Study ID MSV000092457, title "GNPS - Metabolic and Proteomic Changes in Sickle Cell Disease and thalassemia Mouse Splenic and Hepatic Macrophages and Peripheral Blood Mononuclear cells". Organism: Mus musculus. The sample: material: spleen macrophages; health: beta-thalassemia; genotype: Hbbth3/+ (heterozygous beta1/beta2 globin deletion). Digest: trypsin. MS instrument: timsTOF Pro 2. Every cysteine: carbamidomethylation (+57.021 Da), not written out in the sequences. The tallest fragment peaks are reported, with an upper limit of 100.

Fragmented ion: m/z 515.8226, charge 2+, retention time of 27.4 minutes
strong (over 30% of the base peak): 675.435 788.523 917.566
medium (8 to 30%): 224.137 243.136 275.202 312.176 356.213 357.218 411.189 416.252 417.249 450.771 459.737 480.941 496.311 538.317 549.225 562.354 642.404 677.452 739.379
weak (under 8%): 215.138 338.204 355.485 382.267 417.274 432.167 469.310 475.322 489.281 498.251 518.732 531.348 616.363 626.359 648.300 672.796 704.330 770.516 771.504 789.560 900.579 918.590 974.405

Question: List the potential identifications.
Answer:
1) LEIISSLKK, 0.98

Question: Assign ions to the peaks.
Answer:
215.14 a2
243.14 b2
338.20 b3-H2O
356.21 b3
416.25 internal SSLK
450.77 y8-NH3++
469.31 b4
475.32 y4
538.32 b5-H2O
562.35 y5
675.44 y6
770.52 y7-H2O
771.50 y7-NH3
788.52 y7
917.57 y8

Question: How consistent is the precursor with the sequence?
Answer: Taking 515.8290 as the calculated m/z, the error equals -12.4 ppm.